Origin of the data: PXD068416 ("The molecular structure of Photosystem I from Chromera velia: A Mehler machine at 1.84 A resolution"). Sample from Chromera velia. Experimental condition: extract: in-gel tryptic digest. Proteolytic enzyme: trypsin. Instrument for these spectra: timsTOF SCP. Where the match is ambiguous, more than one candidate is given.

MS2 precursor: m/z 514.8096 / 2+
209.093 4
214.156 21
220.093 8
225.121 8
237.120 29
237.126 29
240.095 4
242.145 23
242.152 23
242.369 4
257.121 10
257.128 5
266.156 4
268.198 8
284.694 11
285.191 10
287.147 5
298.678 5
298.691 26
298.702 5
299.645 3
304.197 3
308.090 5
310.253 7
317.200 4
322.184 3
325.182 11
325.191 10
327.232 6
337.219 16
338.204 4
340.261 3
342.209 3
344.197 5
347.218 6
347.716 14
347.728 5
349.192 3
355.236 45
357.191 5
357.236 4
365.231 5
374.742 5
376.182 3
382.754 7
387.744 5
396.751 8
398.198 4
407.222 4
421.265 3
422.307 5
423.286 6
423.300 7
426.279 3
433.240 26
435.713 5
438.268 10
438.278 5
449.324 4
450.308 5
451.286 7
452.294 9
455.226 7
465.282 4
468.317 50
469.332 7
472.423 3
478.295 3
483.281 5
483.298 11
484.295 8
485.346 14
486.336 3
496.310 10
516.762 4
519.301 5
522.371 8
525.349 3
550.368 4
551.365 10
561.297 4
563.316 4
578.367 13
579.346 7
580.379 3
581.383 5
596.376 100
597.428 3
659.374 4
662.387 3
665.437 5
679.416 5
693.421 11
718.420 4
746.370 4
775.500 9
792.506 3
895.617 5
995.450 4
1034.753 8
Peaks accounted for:
- 214.156: a(2)
- 225.121: b(2)-NH3
- 237.126: y(2)
- 242.152: b(2)
- 337.219: b(3)-H2O
- 338.204: b(3)-NH3
- 340.261: ILL internal
- 344.197: PVF internal
- 355.236: b(3)
- 433.240: y(4)
- 438.268: LQPV internal
- 450.308: b(4)-H2O
- 451.286: b(4)-NH3
- 468.317: b(4)
- 561.297: y(5)
- 578.367: b(5)-H2O
- 579.346: b(5)-NH3
- 596.376: b(5)
- 665.437: a(6)
- 693.421: b(6)
- 792.506: b(7)
Interpretation: QILLQPVFA
Reliability: 99%
Lower-ranked matches: none in contention
Chemical formula: C50H81N11O12
Error: -1.9 ppm
Intensity explained: 44%
Bond coverage: 6 of 8
Precursor neutral mass: 1027.605 Da
Order taken from the database: Q1-I2, F8-A9